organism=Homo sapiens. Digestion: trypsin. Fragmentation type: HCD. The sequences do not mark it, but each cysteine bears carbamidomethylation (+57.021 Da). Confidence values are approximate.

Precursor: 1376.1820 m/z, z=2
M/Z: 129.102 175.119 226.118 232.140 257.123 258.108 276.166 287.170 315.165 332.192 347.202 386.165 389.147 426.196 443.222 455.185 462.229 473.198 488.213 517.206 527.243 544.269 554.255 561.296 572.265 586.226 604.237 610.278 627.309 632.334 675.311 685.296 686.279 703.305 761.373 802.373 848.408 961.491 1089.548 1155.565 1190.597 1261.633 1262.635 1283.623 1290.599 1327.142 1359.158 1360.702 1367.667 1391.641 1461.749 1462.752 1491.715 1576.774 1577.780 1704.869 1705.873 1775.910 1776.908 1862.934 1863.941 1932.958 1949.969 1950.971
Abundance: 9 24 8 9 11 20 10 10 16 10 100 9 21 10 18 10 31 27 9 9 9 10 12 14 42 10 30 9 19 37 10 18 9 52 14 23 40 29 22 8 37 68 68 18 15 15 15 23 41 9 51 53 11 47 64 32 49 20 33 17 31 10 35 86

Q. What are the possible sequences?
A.
- VSGAQEMVSSAKDTVATQLSEAVDATR: high

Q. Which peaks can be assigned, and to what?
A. y1 175.119 | b3-H2O 226.118 | GAQ internal 257.123 | QE internal 258.108 | y2 276.166 | a4 287.170 | b4 315.165 | y3 347.202 | GAQE internal 386.165 | QEM internal 389.147 | b5-NH3 426.196 | b5 443.222 | y4 462.229 | QEMV internal 488.213 | y5-NH3 544.269 | b6-H2O 554.255 | y5 561.296 | b6 572.265 | y6 632.334 | a7 675.311 | b7-H2O 685.296 | b7-NH3 686.279 | b7 703.305 | y7 761.373 | b8 802.373 | y8 848.408 | y9 961.491 | y10 1089.548 | y11 1190.597 | y12 1261.633 | y12 13C 1262.635 | b13 1290.599 | y13 1360.702 | precursor-NH3^2 1367.667 | b14 1391.641 | y14 1461.749 | y14 13C 1462.752 | y15 1576.774 | y15 13C 1577.780 | y16 1704.869 | y16 13C 1705.873 | y17 1775.910 | y17 13C 1776.908 | y18 1862.934 | y18 13C 1863.941 | y19-NH3 1932.958 | y19 1949.969